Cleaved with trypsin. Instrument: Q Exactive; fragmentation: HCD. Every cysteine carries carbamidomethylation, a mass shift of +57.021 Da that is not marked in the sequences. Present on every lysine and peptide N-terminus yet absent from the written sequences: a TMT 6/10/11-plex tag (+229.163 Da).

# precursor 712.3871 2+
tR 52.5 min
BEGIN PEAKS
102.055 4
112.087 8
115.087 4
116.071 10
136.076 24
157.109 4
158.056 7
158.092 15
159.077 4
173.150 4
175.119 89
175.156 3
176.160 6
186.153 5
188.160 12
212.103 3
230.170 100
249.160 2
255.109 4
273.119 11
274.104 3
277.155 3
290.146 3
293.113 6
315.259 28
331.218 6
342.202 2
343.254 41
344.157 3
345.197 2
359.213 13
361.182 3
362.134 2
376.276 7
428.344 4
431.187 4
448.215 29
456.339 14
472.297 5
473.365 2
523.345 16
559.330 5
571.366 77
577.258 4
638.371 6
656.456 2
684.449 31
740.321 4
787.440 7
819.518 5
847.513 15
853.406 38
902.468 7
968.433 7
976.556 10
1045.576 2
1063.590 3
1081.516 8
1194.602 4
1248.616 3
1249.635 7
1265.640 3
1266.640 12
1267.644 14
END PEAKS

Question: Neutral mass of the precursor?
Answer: 1422.760 Da, from (m/z − 1.00728) × 2.

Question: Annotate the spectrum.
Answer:
* 230.170 = tag ion
* 175.119 = y1
* 571.366 = b3
* 343.254 = b1
* 853.406 = y7
* 684.449 = b4
* 448.215 = y4
* 315.259 = a1
* 136.076 = Y immonium
* 158.092 = y1-NH3
* 847.513 = b5
* 456.339 = b2
* 273.119 = y2-NH3
* 976.556 = b6
* 1081.516 = y9
* 112.087 = R-NH3 immonium
* 968.433 = y8
* 293.113 = int. YE
* 819.518 = a5
* 740.321 = y6
* 102.055 = E immonium
* 159.077 = int. SA
* 157.109 = y1-H2O
* 428.344 = a2
* 577.258 = y5
* 431.187 = y4-NH3
* 277.155 = int. LY
* 274.104 = int. SAD
* 344.157 = y3-NH3
* 290.146 = y2
* 361.182 = y3
* 1063.590 = b7
* 249.160 = int. LY-CO
* 342.202 = int. LDL
* 1045.576 = b7-H2O
* 656.456 = a4

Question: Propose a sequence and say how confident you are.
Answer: LLDLYESADR
Posterior probability: 99%

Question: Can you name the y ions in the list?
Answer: y1, y2, y3, y4, y5, y6, y7, y8 and y9.